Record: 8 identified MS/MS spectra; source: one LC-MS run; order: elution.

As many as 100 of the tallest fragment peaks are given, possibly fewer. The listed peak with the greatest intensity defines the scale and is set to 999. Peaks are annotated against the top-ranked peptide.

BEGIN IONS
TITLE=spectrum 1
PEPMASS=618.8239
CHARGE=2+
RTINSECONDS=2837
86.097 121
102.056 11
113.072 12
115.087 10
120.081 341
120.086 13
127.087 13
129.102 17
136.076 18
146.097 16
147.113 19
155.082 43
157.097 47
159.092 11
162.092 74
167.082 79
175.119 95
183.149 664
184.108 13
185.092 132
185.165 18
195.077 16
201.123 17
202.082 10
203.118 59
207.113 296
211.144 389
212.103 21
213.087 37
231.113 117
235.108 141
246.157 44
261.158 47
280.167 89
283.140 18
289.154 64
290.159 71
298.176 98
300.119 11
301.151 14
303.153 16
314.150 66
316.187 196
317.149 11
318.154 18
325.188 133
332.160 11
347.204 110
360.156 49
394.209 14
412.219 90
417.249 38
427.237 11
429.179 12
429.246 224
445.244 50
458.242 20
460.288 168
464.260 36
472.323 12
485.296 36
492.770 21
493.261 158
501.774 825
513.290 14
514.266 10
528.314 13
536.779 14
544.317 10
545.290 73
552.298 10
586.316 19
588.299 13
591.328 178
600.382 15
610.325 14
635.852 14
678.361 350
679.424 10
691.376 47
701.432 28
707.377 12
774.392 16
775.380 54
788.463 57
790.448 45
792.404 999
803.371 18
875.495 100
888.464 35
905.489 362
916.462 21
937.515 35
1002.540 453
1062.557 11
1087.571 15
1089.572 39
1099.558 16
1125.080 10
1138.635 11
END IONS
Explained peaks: y1 +R 175.12 | y2 +A 246.16 | y3 +T 347.20 | y4 +L 460.29 | y5 +M 591.33 | y6 +S 678.36 | y7 +N 792.40 | y8 +L 905.49 | y9 +P 1002.54 | y9 2+ 501.77 | y10 +S 1089.57 | y10 2+ 545.29 | b2 +FS 235.11 | b3 +P 332.16 | b4 +L 445.24 | y7-H2O 774.39 | y7-NH3 775.38 | y8-NH3 888.46 | y9-H2O 2+ 492.77 | y9-NH3 2+ 493.26 | y10-NH3 2+ 536.78 | b3-H2O 314.15 | b4-H2O 427.24 | a2 207.11 | a4 417.25 | int. SP-CO 157.10 | int. SP-H2O 167.08 | int. PL-CO 183.15 | int. SP 185.09 | int. NS 202.08 | int. PL 211.14 | int. SPL-H2O 280.17 | int. SPL 298.18 | int. PLN 325.19 | int. SPLN 412.22 | imm(L/I) 86.10 | imm(F) 120.08
Rank 1: FSPLNSMLTAR
Confidence: 0.99
Theoretical neutral mass: 1235.6332 Da; Cleavages seen: 10 of 10; Protein: Sll1528 protein (sll1528, P74358); Residues: 938-948; Residues the ladder does not order: none

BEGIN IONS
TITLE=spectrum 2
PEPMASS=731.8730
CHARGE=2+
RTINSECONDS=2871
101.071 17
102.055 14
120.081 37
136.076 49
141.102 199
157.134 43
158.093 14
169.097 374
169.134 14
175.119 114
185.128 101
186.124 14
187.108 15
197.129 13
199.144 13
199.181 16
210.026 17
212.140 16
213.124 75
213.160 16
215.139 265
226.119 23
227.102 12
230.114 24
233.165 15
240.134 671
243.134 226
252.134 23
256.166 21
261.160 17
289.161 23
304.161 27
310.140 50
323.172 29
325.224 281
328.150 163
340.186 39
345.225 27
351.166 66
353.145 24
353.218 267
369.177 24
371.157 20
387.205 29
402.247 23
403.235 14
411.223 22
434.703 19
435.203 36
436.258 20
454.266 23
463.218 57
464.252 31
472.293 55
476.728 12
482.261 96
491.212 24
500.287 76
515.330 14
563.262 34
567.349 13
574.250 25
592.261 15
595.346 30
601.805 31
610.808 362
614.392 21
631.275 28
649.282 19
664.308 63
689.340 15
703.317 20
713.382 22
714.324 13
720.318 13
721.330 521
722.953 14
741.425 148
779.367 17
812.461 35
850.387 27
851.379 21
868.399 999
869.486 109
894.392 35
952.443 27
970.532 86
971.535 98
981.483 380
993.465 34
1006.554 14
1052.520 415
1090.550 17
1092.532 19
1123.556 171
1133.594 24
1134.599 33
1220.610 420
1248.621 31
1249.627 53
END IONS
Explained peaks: y1 +R 175.12 | y2 +E 304.16 | y3 +M 435.20 | y4 +Q 563.26 | y5 +T 664.31 | y6 +G 721.33 | y7 +F 868.40 | y7 2+ 434.70 | y8 +I 981.48 | y9 +A 1052.52 | y10 +A 1123.56 | y11 +P 1220.61 | y11 2+ 610.81 | b2 +IE 243.13 | b3 +P 340.19 | b4 +A 411.22 | b5 +A 482.26 | b6 +I 595.35 | y1-NH3 158.09 | y6-H2O 703.32 | y7-H2O 850.39 | y7-NH3 851.38 | y11-H2O 2+ 601.81 | b5-H2O 464.25 | a2 215.14 | a5 454.27 | a6 567.35 | int. PA-CO 141.10 | int. AI-CO 157.13 | int. PA 169.10 | int. AI 185.13 | int. EP 227.10 | int. TQ 230.11 | int. IF-CO 233.17 | int. PAA 240.13 | int. AAI 256.17 | int. IF 261.16 | int. PAAI 353.22 | int. EPAA 369.18 | int. AAIF 403.24 | int. PAAIF 500.29 | imm(Q) 101.07 | imm(E) 102.06 | imm(F) 120.08
Rank 1: IEPAAIFGTQMER
Confidence: 0.99
Theoretical neutral mass: 1461.7286 Da; Cleavages seen: 11 of 12; Protein: Light-independent protochlorophyllide reductase subunit B (chlB, Q55607); Residues: 368-380; Residues the ladder does not order: I1-E2

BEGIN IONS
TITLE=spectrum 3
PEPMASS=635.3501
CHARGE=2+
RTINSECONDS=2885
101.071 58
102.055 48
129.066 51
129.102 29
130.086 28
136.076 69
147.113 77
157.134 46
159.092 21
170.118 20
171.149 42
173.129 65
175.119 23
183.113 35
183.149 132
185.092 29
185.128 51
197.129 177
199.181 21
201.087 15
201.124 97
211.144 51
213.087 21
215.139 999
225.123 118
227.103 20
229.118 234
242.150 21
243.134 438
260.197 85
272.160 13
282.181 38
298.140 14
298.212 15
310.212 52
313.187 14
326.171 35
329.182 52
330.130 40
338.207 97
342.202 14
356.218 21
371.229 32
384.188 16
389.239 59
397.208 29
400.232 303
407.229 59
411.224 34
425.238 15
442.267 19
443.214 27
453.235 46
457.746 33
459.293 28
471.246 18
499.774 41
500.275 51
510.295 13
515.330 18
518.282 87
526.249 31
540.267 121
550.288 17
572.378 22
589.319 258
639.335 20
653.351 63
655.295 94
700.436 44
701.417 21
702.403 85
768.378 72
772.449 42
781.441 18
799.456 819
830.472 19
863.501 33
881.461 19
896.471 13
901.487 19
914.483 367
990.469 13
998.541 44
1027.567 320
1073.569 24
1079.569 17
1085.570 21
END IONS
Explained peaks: y1 +K 147.11 | y2 +I 260.20 | y3 +E 389.24 | y4 +E 518.28 | y5 +A 589.32 | y6 +I 702.40 | y7 +P 799.46 | y7 2+ 400.23 | y8 +D 914.48 | y8 2+ 457.75 | y9 +I 1027.57 | b2 +EI 243.13 | b3 +I 356.22 | b4 +D 471.25 | b8 881.46 | y1-H2O 129.10 | y1-NH3 130.09 | y3-H2O 371.23 | y4-H2O 500.28 | y7-H2O 781.44 | y8-H2O 896.47 | b2-H2O 225.12 | b3-H2O 338.21 | b4-H2O 453.24 | b5-H2O 550.29 | a1 102.06 | a2 215.14 | int. PI-CO 183.15 | int. DP-CO 185.09 | int. AE 201.09 | int. ID-CO 201.12 | int. PI 211.14 | int. DP 213.09 | int. ID 229.12 | int. PIA 282.18 | int. IDP 326.17 | int. AEE 330.13 | int. IID 342.20 | int. DPIA 397.21 | int. PIAE 411.22 | int. IAEE 443.21 | int. PIAEE 540.27 | int. PIAEEI 653.35
Rank 1: EIIDPIAEEIK
Confidence: 0.99
Theoretical neutral mass: 1268.6864 Da; Cleavages seen: 9 of 10; Protein: CinA-like protein (slr0427, Q55760); Residues: 234-244; Residues the ladder does not order: E1-I2
Looks chimeric with: ALSPEAWQLVR (2+), giving y1 175.12 | b2 185.13 | b3 272.16 | y4 515.33 | y6 772.45 | y7 901.49 | y8 998.54 | y9 1085.57

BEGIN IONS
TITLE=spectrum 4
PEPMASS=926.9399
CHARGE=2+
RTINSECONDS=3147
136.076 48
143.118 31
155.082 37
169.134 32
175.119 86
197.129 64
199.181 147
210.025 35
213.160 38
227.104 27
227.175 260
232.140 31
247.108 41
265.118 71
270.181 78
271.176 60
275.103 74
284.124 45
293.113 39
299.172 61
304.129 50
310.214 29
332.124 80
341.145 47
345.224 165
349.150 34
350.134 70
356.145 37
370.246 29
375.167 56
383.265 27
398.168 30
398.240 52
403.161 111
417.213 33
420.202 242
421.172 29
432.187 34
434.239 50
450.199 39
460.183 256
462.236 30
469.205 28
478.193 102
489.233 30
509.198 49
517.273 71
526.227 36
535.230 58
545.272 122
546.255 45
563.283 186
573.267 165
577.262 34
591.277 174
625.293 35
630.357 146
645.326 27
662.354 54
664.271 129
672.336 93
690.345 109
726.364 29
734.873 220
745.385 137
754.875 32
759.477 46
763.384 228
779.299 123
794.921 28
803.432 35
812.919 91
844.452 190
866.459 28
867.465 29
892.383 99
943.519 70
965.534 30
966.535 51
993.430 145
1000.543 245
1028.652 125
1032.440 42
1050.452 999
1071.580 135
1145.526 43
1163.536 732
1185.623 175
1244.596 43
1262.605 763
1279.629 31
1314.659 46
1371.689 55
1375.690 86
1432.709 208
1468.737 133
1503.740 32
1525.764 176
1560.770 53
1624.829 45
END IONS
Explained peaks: y1 +R 175.12 | y2 +G 232.14 | y4 +GM 420.20 | y5 +D 535.23 | y6 +E 664.27 | y7 +D 779.30 | y8 +I 892.38 | y9 +T 993.43 | y10 +G 1050.45 | y11 +I 1163.54 | y12 +V 1262.61 | y13 +I 1375.69 | y14 +G 1432.71 | y15 +A 1503.74 | y16 +G 1560.77 | b2 +EY 293.11 | b3 +G 350.13 | b4 +A 421.17 | b5 +G 478.19 | b6 +I 591.28 | b7 +V 690.35 | b8 +I 803.43 | y10-H2O 1032.44 | y11-H2O 1145.53 | y12-H2O 1244.60 | b2-H2O 275.10 | b3-H2O 332.12 | b4-H2O 403.16 | b5-H2O 460.18 | b6-H2O 573.27 | b7-H2O 672.34 | a2 265.12 | a5 450.20 | a6 563.28 | a7 662.35 | int. IV 213.16 | int. GIV 270.18 | int. GAGI 299.17 | int. YGAG 349.15 | imm(Y) 136.08
Rank 1: EYGAGIVIGTIDEDGMGR
Confidence: 0.99
Theoretical neutral mass: 1851.8673 Da; Cleavages seen: 15 of 17; Protein: Methionine synthase (metH, Q55786); Residues: 456-473; Residues the ladder does not order: E1-Y2, G15-M16
Looks chimeric with: ILVGPGENAGVVDLGDGLR (2+), giving b2 227.18 | y3 345.22 | b4 383.27 | y5 517.27 | y6 630.36 | y7 745.39 | y8 844.45 | y9 943.52 | y10 1000.54 | y11 1071.58 | y12 1185.62 | y13 1314.66 | y14 1371.69 | y15 1468.74 | y16 1525.76 | y17 1624.83

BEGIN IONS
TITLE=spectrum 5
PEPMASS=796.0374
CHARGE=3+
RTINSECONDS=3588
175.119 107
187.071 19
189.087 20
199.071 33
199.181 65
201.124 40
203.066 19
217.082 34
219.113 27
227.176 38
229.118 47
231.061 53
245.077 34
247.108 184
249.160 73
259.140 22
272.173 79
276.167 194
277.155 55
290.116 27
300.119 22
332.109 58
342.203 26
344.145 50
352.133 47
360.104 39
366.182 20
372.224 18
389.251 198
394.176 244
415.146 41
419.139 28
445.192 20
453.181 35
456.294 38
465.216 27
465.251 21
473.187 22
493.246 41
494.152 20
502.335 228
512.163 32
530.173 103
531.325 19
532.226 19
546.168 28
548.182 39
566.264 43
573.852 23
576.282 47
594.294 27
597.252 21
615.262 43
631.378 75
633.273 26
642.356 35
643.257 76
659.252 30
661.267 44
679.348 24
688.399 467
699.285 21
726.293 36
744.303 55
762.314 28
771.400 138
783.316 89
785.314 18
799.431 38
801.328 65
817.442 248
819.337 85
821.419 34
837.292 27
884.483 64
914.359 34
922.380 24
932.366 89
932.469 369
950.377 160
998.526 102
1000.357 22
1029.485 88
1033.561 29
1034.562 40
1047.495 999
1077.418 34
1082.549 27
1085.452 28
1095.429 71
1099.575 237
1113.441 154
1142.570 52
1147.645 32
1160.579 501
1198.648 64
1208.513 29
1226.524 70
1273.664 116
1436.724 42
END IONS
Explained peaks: y1 +R 175.12 | y2 +T 276.17 | y3 +I 389.25 | y4 +I 502.34 | y5 +E 631.38 | y6 +G 688.40 | y7 +E 817.44 | y8 +D 932.47 | y9 +D 1047.50 | y10 +I 1160.58 | y11 +L 1273.66 | y12 +Y 1436.72 | b2 +ES 217.08 | b5 +TDD 548.18 | b6 +I 661.27 | b7 +T 762.31 | b8 +G 819.34 | b9 +M 950.38 | b10 +Y 1113.44 | b11 +L 1226.52 | y2-NH3 259.14 | y3-NH3 372.22 | y7-H2O 799.43 | y9-H2O 1029.49 | y10-H2O 1142.57 | b2-H2O 199.07 | b3-H2O 300.12 | b4-H2O 415.15 | b5-H2O 530.17 | b6-H2O 643.26 | b7-H2O 744.30 | b8-H2O 801.33 | b9-H2O 932.37 | b10-H2O 1095.43 | b11-H2O 1208.51 | a2 189.09 | a6 633.27 | a9 922.38 | a10 1085.45 | int. EG 187.07 | int. LI-CO 199.18 | int. DI-CO 201.12 | int. DD-CO 203.07 | int. LI 227.18 | int. DI 229.12 | int. DD 231.06 | int. DE 245.08 | int. YL-CO 249.16 | int. YL 277.16 | int. TGM 290.12 | int. TDD 332.11 | int. LID 342.20 | int. DDI 344.15 | int. GMY 352.13 | int. DDE 360.10 | int. STDD 419.14 | int. TDDI 445.19 | int. TGMY 453.18 | int. GMYL 465.22 | int. IDDE 473.19
Rank 1: ESTDDITGMYLIDDEGEIITR
Confidence: 0.99
Theoretical neutral mass: 2385.0894 Da; Cleavages seen: 17 of 20; Protein: Photosystem II reaction center Psb28 protein (psb28, Q55356); Residues: 44-64; Residues the ladder does not order: E1-S2, T3-D5

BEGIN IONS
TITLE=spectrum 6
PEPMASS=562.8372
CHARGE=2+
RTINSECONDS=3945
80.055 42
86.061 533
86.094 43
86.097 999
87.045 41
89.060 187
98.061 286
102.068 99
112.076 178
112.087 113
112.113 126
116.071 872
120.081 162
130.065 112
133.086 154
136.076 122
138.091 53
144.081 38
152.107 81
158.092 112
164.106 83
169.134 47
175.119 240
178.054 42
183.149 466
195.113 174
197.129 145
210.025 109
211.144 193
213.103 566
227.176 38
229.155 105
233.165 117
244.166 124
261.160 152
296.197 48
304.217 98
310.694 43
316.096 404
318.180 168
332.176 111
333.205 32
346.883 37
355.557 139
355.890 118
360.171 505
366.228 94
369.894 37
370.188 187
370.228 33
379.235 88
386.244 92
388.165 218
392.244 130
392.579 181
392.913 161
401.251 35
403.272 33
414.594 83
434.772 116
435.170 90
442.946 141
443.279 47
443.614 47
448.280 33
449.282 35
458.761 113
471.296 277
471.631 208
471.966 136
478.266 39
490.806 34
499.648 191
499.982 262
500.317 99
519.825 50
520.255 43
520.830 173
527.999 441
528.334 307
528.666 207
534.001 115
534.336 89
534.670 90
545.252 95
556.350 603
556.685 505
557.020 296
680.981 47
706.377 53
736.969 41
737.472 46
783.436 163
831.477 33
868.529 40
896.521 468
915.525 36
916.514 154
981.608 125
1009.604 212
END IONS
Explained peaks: y1 +P 116.07 | y2 +L 229.16 | b7 783.44 | b8 +L 896.52 | b9 +L 1009.60 | y1-H2O 98.06 | y2-H2O 211.14 | a8 868.53 | a9 981.61 | imm(L/I) 86.10 | imm(R-NH3) 112.09
Rank 1: DVLRDLALLP
Confidence: 0.90
Theoretical neutral mass: 1123.6601 Da; Cleavages seen: 3 of 9; Protein: 4-hydroxy-tetrahydrodipicolinate synthase (dapA, Q55513); Residues: 292-301; Residues the ladder does not order: D1-A7

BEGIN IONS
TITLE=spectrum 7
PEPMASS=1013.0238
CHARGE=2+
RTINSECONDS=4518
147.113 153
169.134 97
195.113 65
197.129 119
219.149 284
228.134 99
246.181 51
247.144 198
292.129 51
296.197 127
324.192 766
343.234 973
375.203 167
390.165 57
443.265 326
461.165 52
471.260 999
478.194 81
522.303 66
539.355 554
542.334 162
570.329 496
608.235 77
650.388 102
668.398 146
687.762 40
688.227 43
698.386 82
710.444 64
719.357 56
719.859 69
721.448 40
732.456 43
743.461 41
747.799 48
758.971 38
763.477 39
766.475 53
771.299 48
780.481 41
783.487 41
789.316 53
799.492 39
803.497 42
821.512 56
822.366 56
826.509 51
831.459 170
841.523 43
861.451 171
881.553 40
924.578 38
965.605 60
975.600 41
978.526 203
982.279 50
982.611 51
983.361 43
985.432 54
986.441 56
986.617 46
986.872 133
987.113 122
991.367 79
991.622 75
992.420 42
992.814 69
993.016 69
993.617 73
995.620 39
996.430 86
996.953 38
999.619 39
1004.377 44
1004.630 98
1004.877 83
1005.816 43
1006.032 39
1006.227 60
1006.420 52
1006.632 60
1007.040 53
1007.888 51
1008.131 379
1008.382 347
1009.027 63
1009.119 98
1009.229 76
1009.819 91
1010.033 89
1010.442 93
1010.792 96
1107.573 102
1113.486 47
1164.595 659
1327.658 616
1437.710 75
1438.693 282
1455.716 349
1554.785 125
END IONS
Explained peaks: y1 +K 147.11 | y2 +V 246.18 | y3 +P 343.23 | y5 +PV 539.36 | y6 +E 668.40 | y7 +Y 831.46 | y8 +F 978.53 | y9 +E 1107.57 | y10 +G 1164.60 | y11 +Y 1327.66 | y12 +Q 1455.72 | y13 +V 1554.79 | b3 +[-17.0265]-QLV 324.19 | b4 +F 471.26 | b5 +V 570.33 | b6 +Q 698.39 | b7 +Y 861.45 | y6-H2O 650.39 | y12-H2O 1437.71 | y12-NH3 1438.69 | y12-H2O 2+ 719.36 | a2 197.13 | a3 296.20 | a4 443.27 | a5 542.33 | int. VF-CO 219.15 | int. VQ 228.13 | int. VF 247.14 | int. QY 292.13 | int. FVQ 375.20 | int. YEP 390.17 | int. QYGE 478.19 | y12-H2O 2+ isotope 719.86
Rank 1: [-17.0265]-QLVFVQYGEFYEPVPVK
Confidence: 0.99
Theoretical neutral mass: 2024.0295 Da; Cleavages seen: 13 of 16; Protein: Slr0793 protein (slr0793, Q55934); Residues: 84-100; Residues the ladder does not order: Q1-V3, P13-V14

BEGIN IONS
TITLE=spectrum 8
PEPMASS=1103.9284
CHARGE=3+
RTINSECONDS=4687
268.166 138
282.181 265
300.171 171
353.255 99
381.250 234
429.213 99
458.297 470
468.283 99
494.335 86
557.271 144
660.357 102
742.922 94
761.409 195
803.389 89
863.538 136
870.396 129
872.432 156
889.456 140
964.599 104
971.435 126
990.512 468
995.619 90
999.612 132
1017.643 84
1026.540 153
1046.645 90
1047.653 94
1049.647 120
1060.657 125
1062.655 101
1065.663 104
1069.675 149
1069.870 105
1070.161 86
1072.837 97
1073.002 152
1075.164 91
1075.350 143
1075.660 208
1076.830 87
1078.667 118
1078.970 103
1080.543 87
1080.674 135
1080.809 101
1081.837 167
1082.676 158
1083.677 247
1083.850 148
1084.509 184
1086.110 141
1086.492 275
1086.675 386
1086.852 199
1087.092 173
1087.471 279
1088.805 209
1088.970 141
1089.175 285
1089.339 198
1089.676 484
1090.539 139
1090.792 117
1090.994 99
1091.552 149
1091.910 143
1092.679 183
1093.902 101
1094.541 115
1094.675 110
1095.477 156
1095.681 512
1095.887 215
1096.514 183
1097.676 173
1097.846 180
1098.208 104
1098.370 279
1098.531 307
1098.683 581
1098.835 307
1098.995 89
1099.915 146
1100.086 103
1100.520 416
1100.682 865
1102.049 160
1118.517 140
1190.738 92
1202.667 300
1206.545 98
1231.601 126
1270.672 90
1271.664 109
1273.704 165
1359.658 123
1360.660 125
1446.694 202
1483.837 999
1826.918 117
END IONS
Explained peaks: y4 458.30 | y6 +SD 660.36 | y7 +T 761.41 | y8 +Q 889.46 | y9 +T 990.51 | y11 +VL 1202.67 | y12 +A 1273.70 | y14 +PL 1483.84 | b2 +LW 300.17 | b3 +E 429.21 | b4 +Q 557.27 | b7 +PSE 870.40 | b8 +T 971.44 | b9 +F 1118.52 | b10 +L 1231.60 | b11 +Q 1359.66 | b12 +S 1446.69 | b16 1826.92 | y8-NH3 872.43 | int. PGL 268.17 | int. PLA 282.18 | int. PGLL 381.25 | int. PLAVL 494.34 | b11 isotope 1360.66
Rank 1: LWEQPSETFLQSPGLLPLAVLTQTSDPTLK
Confidence: 0.99
Theoretical neutral mass: 3308.7544 Da; Cleavages seen: 17 of 29; Residues the ladder does not order: L1-W2, P5-E7, P13-L16, P17-L18, V20-L21, S25-D26, P27-K30

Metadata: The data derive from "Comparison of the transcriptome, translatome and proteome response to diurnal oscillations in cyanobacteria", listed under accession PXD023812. Source species: Synechocystis sp. PCC 6803 substr. GT-I. Recorded for this sample: strain: PCC 6803 substrain GT-I; material: cells; medium: BG-11; setting: turbidostat photobioreactor, artificial day-night light regime, 7% CO2. The protease here was trypsin. Instrument and fragmentation method: Q Exactive HF, HCD.